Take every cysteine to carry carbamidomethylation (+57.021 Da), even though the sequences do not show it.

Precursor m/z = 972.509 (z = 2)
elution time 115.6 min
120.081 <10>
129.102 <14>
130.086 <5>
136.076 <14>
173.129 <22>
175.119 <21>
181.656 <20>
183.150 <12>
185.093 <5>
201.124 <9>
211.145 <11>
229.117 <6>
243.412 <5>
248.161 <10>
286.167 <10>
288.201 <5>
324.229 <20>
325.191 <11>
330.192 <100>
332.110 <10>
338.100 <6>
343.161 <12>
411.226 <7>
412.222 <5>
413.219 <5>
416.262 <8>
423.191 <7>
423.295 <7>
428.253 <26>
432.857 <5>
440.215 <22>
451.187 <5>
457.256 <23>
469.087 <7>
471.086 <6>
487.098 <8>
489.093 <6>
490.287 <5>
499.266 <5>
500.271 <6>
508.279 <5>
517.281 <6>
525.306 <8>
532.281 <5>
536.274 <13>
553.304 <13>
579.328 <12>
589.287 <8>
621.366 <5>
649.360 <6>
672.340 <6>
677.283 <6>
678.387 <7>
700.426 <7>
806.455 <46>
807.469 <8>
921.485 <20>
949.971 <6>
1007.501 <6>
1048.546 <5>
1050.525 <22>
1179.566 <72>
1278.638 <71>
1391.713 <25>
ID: IDNPLLVEEDGAVYQLR - secure, 99%
PTMs: none
Molecular formula: C86H138N22O29
Monoisotopic mass: 1943.0000 Da
Cleavages seen: 14 of 16
Assigned peaks: [(1179.566, "y10"), (1278.638, "y11"), (806.455, "y7"), (1391.713, "y12"), (440.215, "b4"), (1050.525, "y9"), (175.119, "y1"), (324.229, "internal PLL"), (921.485, "y8"), (136.076, "imm(Y)"), (553.304, "b5"), (536.274, "b5-NH3"), (183.150, "internal PL-CO"), (579.328, "y4"), (343.161, "b3"), (211.145, "internal PL"), (201.124, "a2"), (416.262, "y3"), (525.306, "a5"), (423.191, "b4-NH3"), (678.387, "y5"), (423.295, "internal PLLV"), (229.117, "b2"), (649.360, "b6-NH3"), (288.201, "y2"), (412.222, "a4")]

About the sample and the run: Sample organism: Mycobacterium tuberculosis H37Rv. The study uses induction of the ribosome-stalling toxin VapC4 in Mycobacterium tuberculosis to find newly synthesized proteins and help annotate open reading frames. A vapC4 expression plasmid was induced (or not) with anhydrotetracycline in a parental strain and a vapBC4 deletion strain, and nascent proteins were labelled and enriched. Cleaved with trypsin. The spectra were recorded on Orbitrap Eclipse.